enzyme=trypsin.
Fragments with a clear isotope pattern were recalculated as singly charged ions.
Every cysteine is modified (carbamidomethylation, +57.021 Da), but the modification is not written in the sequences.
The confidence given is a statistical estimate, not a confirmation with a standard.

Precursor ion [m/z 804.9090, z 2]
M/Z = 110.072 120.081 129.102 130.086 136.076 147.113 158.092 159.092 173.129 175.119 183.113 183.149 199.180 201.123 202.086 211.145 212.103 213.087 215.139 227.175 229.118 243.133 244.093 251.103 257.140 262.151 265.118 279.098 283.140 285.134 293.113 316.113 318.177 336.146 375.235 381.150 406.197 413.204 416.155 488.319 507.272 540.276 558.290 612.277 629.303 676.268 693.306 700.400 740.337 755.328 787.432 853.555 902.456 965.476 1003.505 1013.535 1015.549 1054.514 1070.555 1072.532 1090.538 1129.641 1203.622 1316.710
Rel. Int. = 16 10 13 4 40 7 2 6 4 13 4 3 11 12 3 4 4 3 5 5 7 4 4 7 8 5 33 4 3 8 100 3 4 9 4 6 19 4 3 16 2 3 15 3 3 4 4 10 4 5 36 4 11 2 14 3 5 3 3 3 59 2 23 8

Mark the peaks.
175.119 y1 +R
262.151 y2 +S
375.235 y3 +I
488.319 y4 +I
700.400 y6 +PD
787.432 y7 +S
902.456 y8 +D
1003.505 y9 +T
1090.538 y10 +S
1203.622 y11 +I
1316.710 y12 +I
293.113 b2 +YE
406.197 b3 +I
158.092 y1-17
1072.532 y10-18
265.118 a2
173.129 int(IS-28)
183.113 int(IS-18)
199.180 int(II-28)
201.123 int(IS)
213.087 int(PD)
215.139 int(EI-28)
227.175 int(II)
229.118 int(DI)
243.133 int(EI)
413.204 int(SPDI)
136.076 imm(Y)

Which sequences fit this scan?
YEIISTDSPDIISR
Estimated probability: 99%

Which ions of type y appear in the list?
y1, y2, y3, y4, y6, y7, y8, y9, y10, y11 and y12.

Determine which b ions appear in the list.
b2 and b3.

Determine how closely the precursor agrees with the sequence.
By calculation the m/z is 804.9094, which means an error of -0.5 ppm.

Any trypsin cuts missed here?
Count: 0.